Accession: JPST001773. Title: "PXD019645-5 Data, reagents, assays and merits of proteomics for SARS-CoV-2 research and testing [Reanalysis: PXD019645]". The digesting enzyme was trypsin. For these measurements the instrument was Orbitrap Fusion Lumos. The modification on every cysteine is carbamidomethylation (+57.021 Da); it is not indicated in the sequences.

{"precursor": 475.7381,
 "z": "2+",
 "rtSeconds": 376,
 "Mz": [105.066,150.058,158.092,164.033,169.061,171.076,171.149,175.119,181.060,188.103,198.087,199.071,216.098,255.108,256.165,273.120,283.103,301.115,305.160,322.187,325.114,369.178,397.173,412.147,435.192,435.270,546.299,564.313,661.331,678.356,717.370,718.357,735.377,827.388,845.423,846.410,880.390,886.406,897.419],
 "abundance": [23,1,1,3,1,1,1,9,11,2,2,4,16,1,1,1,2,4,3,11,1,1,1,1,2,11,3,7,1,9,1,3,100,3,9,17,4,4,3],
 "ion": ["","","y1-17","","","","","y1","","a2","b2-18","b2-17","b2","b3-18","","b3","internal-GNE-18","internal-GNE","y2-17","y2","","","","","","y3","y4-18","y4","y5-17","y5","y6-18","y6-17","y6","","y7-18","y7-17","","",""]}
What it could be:
#1 SQGNELFR, 0.99
PTMs: none; Elemental formula: C40H63N13O14; Precursor mass error: -0.1 ppm; Intensity explained: 78%; Backbone bonds with an ion: 6 of 7; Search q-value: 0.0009